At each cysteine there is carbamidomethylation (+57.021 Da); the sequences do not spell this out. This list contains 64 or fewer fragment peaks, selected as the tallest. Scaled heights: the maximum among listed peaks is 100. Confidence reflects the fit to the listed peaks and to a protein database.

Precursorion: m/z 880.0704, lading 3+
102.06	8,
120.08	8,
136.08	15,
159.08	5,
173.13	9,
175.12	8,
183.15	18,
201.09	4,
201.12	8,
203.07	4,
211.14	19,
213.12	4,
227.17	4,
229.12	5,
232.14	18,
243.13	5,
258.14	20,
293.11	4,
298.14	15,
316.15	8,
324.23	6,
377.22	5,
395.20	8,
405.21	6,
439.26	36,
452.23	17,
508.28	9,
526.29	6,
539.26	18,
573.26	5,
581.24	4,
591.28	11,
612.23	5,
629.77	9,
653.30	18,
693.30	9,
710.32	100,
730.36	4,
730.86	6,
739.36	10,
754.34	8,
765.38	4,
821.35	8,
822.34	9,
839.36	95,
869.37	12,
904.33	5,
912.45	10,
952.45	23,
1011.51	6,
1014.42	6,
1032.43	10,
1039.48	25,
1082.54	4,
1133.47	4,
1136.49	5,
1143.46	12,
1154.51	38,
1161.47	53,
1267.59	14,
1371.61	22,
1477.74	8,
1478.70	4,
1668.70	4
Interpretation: TGVFGEYDYEPLLDSLEGNSGYGR (confidence 99%)
Modified residues: none
Chemical formula: C117H168N28O42
Theoretical neutral mass: 2637.1871 Da
Precursor error: +0.9 ppm
Share of listed intensity explained: 92%
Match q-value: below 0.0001
Source protein: Alpha-1,4 glucan phosphorylase (AXG93_1335s1250, A0A176W7D3)
Protein's organism: Marchantia polymorpha
Order taken from the database: T1-G2, G5-E6, P11-L12
Peak annotations: 102.06 imm E, 120.08 imm F, 136.08 imm Y, 159.08 b2, 173.13 internal-SL-28, 175.12 y1, 183.15 internal-PL-28, 201.12 internal-SL, 203.07 internal-DS, 211.14 internal-PL, 227.17 internal-LL, 229.12 internal-LD, 232.14 y2, 243.13 internal-LE, 258.14 b3, 293.11 internal-EY, 298.14 internal-LDS-18, 316.15 internal-LDS, 324.23 internal-PLL, 377.22 a4, 395.20 y3, 405.21 b4, 439.26 internal-PLLD, 452.23 y4, 526.29 internal-PLLDS, 539.26 y5, 573.26 b6-18, 591.28 b6, 653.30 y6, 693.30 y7-17, 710.32 y7, 730.36 y14-18^2+, 730.86 y14-17^2+, 739.36 y14^2+, 754.34 b7, 821.35 y8-18, 822.34 y8-17, 839.36 y8, 869.37 b8, 952.45 y9, 1014.42 b9-18, 1032.43 b9, 1039.48 y10, 1136.49 y11-18, 1143.46 b10-18, 1154.51 y11, 1161.47 b10, 1267.59 y12, 1371.61 b12, 1477.74 y14

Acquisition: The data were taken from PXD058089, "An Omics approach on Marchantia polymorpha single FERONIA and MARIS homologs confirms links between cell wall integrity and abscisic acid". The analysed material came from Marchantia polymorpha. Recorded for this sample: run type: fraction series; material: thallus with rhizoids; pooled conditions: Tak-1, Tak-2, Mpfer-1, Mpmri-1; extract: strong cation exchange fractionation; fraction: SCX fraction 8. Enzyme: trypsin. Instrument: Q Exactive Plus; fragmentation: HCD.